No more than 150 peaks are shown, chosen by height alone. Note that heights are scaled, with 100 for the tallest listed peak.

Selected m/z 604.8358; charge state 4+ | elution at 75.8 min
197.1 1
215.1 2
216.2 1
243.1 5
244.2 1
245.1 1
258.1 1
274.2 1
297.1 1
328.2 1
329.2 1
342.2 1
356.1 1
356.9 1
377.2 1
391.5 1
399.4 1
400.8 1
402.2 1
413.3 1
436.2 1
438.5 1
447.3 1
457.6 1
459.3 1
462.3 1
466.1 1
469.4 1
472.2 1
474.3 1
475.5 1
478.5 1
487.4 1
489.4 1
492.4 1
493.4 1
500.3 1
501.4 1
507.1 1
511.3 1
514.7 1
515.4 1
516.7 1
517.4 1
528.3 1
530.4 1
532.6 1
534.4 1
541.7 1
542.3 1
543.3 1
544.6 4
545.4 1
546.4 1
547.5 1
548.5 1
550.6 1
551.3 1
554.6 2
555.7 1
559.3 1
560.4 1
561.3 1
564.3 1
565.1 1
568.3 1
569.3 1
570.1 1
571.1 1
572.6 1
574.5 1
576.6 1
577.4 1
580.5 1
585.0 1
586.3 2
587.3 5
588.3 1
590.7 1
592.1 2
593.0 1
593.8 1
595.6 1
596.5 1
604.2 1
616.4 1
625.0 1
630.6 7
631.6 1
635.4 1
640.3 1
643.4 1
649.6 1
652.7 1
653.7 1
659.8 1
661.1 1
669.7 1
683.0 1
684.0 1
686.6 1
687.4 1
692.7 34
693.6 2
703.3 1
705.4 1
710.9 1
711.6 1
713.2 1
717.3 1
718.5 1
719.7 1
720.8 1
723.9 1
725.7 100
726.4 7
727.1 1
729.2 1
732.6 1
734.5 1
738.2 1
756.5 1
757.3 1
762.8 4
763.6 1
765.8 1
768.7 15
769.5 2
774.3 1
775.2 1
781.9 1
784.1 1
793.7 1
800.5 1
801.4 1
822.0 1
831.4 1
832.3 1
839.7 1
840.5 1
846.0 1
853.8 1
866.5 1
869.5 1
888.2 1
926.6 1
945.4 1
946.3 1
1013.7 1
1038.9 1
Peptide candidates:
- IEVWDILDEVIKDHPVLLNR (0.90)
Mods: none
Formula: C111H178N28O32
Share of listed intensity explained: 63%
Backbone bonds with an ion: 4 of 19
Residues the ladder does not order: D5-R20
Peak annotations:
- y18³⁺, 725.7
- y17³⁺, 692.7
- y19³⁺, 768.7
- y16³⁺, 630.6
- b2, 243.1

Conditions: Recorded for this sample: run type: fraction series; organism: Methanosaeta and Candidatus Velamenicoccus archaeovorus (enrichment culture); material: cells; medium: methanogenic medium with limonene as carbon source; extract: 10 000 S pellet (10kS cells); fraction: gel slice 02. Protease: trypsin. Spectra were recorded on LTQ Orbitrap Velos using CID fragmentation. Fragments were measured at unit resolution, so match them within 0.5 m/z.